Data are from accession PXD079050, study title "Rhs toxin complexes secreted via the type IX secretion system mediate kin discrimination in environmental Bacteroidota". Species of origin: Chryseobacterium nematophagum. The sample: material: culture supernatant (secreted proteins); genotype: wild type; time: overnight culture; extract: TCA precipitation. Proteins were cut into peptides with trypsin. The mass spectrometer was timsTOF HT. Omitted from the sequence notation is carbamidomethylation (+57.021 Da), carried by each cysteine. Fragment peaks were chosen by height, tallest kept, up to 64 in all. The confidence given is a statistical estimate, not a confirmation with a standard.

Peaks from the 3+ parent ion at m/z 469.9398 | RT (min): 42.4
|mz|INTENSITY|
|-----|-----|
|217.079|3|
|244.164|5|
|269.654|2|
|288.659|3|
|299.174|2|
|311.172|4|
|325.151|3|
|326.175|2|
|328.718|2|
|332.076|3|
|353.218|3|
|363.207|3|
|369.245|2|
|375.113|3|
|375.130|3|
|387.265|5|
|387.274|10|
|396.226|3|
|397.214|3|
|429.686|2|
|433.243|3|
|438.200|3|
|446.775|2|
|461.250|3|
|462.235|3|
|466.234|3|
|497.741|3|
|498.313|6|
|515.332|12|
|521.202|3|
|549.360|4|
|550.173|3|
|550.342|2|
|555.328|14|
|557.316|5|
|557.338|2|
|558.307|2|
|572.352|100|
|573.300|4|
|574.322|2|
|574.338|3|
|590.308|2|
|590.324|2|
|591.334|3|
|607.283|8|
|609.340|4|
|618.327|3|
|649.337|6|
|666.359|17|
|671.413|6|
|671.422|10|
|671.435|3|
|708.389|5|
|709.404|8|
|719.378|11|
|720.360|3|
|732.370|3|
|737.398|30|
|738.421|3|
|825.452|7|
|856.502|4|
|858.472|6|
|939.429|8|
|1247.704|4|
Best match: FKLYNAVGQLVR
Confidence: high
Molecular formula: C66H106N18O16
Theoretical neutral mass: 1406.8034 Da
Precursor error: -4.1 ppm
Intensity explained: 53%
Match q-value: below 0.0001
Protein: T9SS C-terminal target domain-containing protein (D1632_15930, A0A3M7L8W7)
Residues: 919-930
Neutral mass: 1406.798 Da
Order not shown by the fragments: F1-Y4, L10-R12
Peak labels:
int(GQL)	299.174
y3	387.274
int(LYNA)	462.235
y4	515.332
y5-NH3	555.328
y5	572.352
b5-NH3	649.337
b5	666.359
y6	671.422
a6	709.404
b6	737.398
y8	856.502